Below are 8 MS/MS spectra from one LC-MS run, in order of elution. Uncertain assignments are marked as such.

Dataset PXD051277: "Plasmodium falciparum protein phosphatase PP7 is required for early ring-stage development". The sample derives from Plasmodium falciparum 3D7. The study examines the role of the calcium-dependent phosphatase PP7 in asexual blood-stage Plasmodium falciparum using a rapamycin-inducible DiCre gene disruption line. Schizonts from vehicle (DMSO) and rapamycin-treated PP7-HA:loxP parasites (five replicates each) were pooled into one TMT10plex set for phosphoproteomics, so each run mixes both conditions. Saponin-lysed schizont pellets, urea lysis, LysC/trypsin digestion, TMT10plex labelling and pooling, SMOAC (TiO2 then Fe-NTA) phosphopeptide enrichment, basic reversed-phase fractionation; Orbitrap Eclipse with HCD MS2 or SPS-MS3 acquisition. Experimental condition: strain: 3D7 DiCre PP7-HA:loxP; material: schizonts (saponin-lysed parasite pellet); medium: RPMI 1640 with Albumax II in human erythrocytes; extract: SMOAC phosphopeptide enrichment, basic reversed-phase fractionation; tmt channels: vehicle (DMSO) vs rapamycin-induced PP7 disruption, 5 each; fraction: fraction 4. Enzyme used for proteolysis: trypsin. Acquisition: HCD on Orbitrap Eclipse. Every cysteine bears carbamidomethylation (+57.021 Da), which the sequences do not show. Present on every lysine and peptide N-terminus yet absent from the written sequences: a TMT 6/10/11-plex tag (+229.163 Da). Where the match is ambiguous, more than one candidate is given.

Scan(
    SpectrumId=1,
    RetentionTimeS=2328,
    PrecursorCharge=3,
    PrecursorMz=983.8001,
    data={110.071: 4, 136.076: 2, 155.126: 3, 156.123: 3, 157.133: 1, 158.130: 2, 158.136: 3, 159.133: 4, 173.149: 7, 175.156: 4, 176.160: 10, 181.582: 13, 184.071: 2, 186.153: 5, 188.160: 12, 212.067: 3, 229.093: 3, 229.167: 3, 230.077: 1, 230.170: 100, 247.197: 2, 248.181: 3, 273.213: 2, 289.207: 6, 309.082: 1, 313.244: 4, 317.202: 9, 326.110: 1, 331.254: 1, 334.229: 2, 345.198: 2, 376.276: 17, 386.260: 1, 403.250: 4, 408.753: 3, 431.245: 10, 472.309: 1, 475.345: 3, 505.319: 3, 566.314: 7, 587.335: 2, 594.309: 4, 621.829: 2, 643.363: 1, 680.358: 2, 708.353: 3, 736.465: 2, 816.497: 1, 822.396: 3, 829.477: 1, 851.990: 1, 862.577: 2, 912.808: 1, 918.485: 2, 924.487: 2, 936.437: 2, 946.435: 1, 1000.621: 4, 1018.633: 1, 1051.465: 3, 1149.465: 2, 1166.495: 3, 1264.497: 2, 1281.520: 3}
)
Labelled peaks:
376.276  y1 +K
505.319  y2 +E
862.577  y3 +K
317.202  b1 +S
431.245  b2 +N
594.309  b3 +Y
708.353  b4 +N
822.396  b5 +N
936.437  b6 +N
1051.465  b7 +D
1166.495  b8 +D
1281.520  b9 +D
1149.465  b8-NH3
1264.497  b9-NH3
289.207  a1
403.250  a2
566.314  a3
680.358  a4
587.335  int(DKN)
136.076  Imm-Y
230.170  intact tag
Hits:
1) SNYNNNDDDKNS[+79.9663]S[+79.9663]KEK as its M+1 isotope [very high]
Bond coverage: 12 of 15 | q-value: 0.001 | Source protein: WD repeat-containing protein, putative (PF3D7_1004200, Q8IJZ5) | Observed mass: 2948.378 Da (M+1 peak)

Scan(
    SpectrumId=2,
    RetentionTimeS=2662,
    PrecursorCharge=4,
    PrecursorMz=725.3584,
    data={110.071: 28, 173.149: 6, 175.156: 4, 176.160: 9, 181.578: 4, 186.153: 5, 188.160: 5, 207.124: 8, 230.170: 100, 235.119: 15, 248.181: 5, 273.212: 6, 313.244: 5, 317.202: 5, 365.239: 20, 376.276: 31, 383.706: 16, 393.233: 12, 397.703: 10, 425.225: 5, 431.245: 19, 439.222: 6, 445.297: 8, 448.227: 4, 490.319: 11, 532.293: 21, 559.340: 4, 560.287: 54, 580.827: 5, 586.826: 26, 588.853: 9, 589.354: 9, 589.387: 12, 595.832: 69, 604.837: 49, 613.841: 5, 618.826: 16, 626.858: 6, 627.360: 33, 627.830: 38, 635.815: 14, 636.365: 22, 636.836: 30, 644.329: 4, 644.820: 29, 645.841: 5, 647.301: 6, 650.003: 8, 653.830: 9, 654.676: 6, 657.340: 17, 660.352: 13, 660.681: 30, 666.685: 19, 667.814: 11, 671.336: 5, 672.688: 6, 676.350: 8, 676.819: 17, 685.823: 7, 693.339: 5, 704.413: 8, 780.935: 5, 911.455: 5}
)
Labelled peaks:
376.276  y1 +K
490.319  y2 +N
589.387  y3 +V
704.413  y4 +D
588.853  y6 2+ +KD
317.202  b1 +S
431.245  b2 +N
560.287  b3 +E
657.340  b4 +P
397.703  b5 2+ +H
448.227  b6 2+ +T
780.935  y10-H3PO4 2+
439.222  b6-H2O 2+
532.293  a3
110.071  Imm-H
230.170  intact tag
589.354  y6 2+ iso1
Hits:
1) SNEPHTETNSS[+79.9663]IDKDDVNK as its M+1 isotope [low]
2) SNEPHTETNS[+79.9663]SIDKDDVNK as its M+1 isotope [very low]
3) SNEPHT[+79.9663]ETNSSIDKDDVNK as its M+1 isotope [very low]
4) SNEPHTET[+79.9663]NSSIDKDDVNK as its M+1 isotope [very low]
Source protein: Multidrug resistance protein 2 (PF3D7_1447900, Q8IKZ6) | Observed mass: 2897.404 Da (M+1 peak)

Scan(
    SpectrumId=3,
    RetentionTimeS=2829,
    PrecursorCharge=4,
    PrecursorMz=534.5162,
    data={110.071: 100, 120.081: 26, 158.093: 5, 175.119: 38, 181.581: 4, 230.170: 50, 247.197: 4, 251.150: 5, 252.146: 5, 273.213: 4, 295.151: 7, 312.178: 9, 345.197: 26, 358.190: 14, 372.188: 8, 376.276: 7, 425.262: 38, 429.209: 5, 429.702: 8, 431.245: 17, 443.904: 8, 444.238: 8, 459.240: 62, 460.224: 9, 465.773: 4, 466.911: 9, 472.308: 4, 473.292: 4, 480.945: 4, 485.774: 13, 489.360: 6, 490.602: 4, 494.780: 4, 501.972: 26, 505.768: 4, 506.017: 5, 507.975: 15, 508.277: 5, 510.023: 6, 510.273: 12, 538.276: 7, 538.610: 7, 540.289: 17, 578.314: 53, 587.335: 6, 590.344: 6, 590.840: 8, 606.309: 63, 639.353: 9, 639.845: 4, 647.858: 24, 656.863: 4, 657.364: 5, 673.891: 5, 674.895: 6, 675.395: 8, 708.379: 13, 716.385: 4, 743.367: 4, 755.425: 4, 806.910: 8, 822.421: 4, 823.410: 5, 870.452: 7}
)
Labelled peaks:
175.119  y1 +R
312.178  y2 +H
425.262  y3 +L
540.289  y4 +D
639.353  y5 +V
345.197  b1 +D
459.240  b2 +N
606.309  b3 +F
743.367  b4 +H
372.188  b4 2+
429.702  b5 2+ +N[+0.9840]
443.904  b7 3+ +KN
158.093  y1-NH3
295.151  y2-NH3
708.379  y6-H3PO4
822.421  y7-H3PO4
590.344  y8-H3PO4 2+
647.858  y9-H3PO4 2+
716.385  y10-H3PO4 2+
806.910  b10-H3PO4 2+
431.245  a2
578.314  a3
510.023  precursor-H3PO4 4+
251.150  int(LH)
472.308  int(KN)
473.292  int(N[+0.9840]K)
587.335  int(N[+0.9840]KN)
110.071  Imm-H
120.081  Imm-F
230.170  intact tag
444.238  b7 3+ iso1
510.273  precursor-H3PO4 4+ iso1
590.840  y8-H3PO4 2+ iso1
Hits:
1) DNFHN[+0.9840]KNS[+79.9663]VDLHR [low]
2) DNFHNKN[+0.9840]S[+79.9663]VDLHR [very low]
Source protein: Ubiquitin-like protein, putative (PF3D7_0922100, Q8I2T2) | Observed mass: 2134.036 Da

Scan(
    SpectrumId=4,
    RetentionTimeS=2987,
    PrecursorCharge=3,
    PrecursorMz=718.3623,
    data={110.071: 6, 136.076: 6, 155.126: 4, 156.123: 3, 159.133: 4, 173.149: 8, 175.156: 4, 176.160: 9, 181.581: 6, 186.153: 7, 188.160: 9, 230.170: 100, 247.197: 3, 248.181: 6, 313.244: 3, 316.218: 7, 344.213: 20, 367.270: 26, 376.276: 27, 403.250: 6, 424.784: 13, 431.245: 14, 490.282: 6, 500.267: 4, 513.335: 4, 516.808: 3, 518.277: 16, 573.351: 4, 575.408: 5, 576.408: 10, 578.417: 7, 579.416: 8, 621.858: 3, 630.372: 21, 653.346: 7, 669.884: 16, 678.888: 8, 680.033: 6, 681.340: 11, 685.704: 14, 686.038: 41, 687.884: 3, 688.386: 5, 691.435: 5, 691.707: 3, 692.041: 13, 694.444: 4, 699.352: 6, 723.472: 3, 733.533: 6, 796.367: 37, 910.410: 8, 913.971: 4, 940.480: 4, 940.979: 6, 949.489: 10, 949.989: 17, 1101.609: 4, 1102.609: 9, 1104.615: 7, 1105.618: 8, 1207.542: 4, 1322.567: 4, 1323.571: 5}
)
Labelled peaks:
376.276  y1 +K
733.533  y2 +K
367.270  y2 2+
424.784  y3 2+ +D
344.213  b1 +N
431.245  b2 +S
518.277  b3 +S
681.340  b4 +Y
516.808  y5-H3PO4 2+
573.351  y6-H3PO4 2+
630.372  y7-H3PO4 2+
500.267  b3-H2O
316.218  a1
403.250  a2
490.282  a3
653.346  a4
136.076  Imm-Y
230.170  intact tag
Hits:
1) NSSYNNLS[+79.9663]DDKK as its M+1 isotope [very low]
Observed mass: 2152.065 Da (M+1 peak)

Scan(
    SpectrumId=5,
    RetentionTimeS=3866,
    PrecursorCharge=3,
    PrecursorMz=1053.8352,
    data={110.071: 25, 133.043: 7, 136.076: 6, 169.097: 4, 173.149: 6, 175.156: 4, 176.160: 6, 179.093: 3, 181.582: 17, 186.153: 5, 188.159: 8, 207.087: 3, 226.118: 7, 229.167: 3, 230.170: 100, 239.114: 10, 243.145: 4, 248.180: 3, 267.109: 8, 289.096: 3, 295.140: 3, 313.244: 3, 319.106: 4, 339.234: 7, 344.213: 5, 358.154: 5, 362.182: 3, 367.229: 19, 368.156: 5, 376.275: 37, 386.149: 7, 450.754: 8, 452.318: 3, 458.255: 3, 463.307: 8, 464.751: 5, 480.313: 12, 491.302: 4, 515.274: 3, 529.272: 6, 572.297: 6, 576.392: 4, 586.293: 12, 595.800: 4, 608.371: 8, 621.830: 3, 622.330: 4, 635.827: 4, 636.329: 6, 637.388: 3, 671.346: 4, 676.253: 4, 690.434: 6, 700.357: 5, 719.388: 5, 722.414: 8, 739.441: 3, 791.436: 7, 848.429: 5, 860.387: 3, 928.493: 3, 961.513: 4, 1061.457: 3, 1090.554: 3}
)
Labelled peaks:
376.275  y1 +K
491.302  y2 +D
719.388  y4 +NN
848.429  y5 +E
961.513  y6 +I
1090.554  y7 +E
367.229  b1 +H
480.313  b2 +L
608.371  b3 +Q
722.414  b4 +N
791.436  b5-H3PO4
928.493  b6-H3PO4
464.751  b6-H3PO4 2+
529.272  b7-H3PO4 2+
586.293  b8-H3PO4 2+
635.827  b9-H3PO4 2+
671.346  b10-H3PO4 2+
339.234  a1
452.318  a2
368.156  int(THE)
110.071  Imm-H
136.076  Imm-Y
230.170  intact tag
636.329  b9-H3PO4 2+ iso1
Hits:
1) HLQNS[+79.9663]HENVAIYDTHEIENNDK as its M+1 isotope [very high]
Bond coverage: 10 of 21 | Source protein: Putative autophagy-related protein 11 (ATG11, Q8I659) | Observed mass: 3158.484 Da (M+1 peak)

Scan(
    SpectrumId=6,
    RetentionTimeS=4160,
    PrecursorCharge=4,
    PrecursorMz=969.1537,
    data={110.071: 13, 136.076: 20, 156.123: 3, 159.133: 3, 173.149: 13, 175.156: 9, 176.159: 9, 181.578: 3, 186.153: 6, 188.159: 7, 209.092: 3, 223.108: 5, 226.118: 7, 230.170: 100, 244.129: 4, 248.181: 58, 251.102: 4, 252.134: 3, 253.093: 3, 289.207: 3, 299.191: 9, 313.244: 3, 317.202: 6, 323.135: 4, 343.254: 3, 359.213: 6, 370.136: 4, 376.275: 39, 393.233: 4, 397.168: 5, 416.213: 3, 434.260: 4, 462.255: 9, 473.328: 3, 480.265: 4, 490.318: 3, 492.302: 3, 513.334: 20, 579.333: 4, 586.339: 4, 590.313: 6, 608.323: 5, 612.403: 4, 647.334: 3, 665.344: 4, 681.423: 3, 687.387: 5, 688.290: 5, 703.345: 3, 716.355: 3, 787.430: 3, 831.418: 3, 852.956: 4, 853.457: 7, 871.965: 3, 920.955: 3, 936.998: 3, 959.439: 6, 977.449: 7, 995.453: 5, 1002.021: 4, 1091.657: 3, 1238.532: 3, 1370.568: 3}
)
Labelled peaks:
376.275  y1 +K
513.334  y2 +H
612.403  y3 +V
317.202  b1 +S
480.265  b2 +Y
608.323  b3 +Q
665.344  b4 +G
681.423  y4-H2O
462.255  b2-H2O
590.313  b3-H2O
647.334  b4-H2O
977.449  b7-H3PO4
1370.568  b10-H3PO4
289.207  a1
110.071  Imm-H
136.076  Imm-Y
230.170  intact tag
Hits:
1) SYQGS[+79.9663]QDYDDKES[+79.9663]VNS[+79.9663]SS[+79.9663]QQYSVHK [very low]
2) SYQGS[+79.9663]QDYDDKES[+79.9663]VNS[+79.9663]S[+79.9663]SQQYSVHK [very low]
3) SYQGS[+79.9663]QDYDDKES[+79.9663]VNSS[+79.9663]S[+79.9663]QQYSVHK [very low]
4) SYQGS[+79.9663]QDYDDKESVNS[+79.9663]S[+79.9663]S[+79.9663]QQYSVHK [very low]
Observed mass: 3872.586 Da

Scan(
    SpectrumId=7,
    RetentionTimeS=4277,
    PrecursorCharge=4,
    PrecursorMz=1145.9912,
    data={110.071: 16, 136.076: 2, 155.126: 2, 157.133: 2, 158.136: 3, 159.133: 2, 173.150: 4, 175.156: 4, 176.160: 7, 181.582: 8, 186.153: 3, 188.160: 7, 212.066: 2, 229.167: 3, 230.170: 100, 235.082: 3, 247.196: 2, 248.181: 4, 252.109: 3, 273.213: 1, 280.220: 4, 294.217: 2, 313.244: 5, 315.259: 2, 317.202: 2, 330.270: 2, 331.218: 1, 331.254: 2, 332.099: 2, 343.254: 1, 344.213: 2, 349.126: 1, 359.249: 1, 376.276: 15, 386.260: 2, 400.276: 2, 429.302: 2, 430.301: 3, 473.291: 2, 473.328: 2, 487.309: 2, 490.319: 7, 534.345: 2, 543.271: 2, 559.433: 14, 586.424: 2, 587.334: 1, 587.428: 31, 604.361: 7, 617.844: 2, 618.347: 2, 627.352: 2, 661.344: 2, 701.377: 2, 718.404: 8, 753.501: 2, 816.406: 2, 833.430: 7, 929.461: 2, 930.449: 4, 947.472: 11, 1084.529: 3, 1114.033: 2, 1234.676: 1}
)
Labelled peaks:
376.276  y1 +K
490.319  y2 +N
604.361  y3 +N
718.404  y4 +N
833.430  y5 +D
947.472  y6 +N
1084.529  y7 +H
587.428  b1 +K
294.217  b1 2+
386.260  b3 2+ +PS
359.249  y1-NH3
473.291  y2-NH3
587.334  y3-NH3
701.377  y4-NH3
816.406  y5-NH3
929.461  y6-H2O
930.449  y6-NH3
753.501  b3-H2O
559.433  a1
252.109  int(NH)
487.309  int(KE)
110.071  Imm-H
136.076  Imm-Y
230.170  intact tag
Hits:
1) KPSS[+79.9663]S[+79.9663]LDDY[+79.9663]THKEIDS[+79.9663]NDDNNNHNDNNNK [very low]
2) KPS[+79.9663]S[+79.9663]S[+79.9663]LDDYTHKEIDS[+79.9663]NDDNNNHNDNNNK [very low]
3) KPS[+79.9663]S[+79.9663]SLDDY[+79.9663]THKEIDS[+79.9663]NDDNNNHNDNNNK [very low]
4) KPS[+79.9663]SS[+79.9663]LDDY[+79.9663]THKEIDS[+79.9663]NDDNNNHNDNNNK [very low]
Observed mass: 4579.936 Da

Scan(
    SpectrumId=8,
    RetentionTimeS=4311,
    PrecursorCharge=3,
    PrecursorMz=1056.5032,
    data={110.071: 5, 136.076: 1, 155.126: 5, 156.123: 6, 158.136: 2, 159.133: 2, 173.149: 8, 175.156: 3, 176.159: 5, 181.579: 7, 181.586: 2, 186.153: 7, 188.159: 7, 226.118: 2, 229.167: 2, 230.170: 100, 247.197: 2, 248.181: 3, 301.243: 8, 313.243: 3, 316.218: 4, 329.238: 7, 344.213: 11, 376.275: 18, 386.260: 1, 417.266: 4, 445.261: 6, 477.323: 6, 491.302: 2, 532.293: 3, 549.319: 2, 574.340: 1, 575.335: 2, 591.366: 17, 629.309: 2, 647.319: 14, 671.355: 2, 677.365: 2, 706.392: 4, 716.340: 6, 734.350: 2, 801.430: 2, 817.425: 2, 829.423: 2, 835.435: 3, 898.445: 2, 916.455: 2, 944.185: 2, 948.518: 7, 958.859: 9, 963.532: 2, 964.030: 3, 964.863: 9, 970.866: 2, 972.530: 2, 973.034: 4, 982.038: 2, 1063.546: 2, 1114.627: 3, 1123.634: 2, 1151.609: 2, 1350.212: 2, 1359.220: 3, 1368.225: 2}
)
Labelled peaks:
376.275  y1 +K
477.323  y2 +T
591.366  y3 +N
706.392  y4 +D
835.435  y5 +E
948.518  y6 +I
1063.546  y7 +D
344.213  b1 +N
445.261  b2 +T
532.293  b3 +S
647.319  b4 +D
574.340  y3-NH3
817.425  y5-H2O
629.309  b4-H2O
716.340  b5-H3PO4
829.423  b6-H3PO4
316.218  a1
417.266  a2
230.170  intact tag
Hits:
1) NTSDS[+79.9663]LS[+79.9663]KS[+79.9663]KEDIEDNTK [low]
Observed mass: 3166.488 Da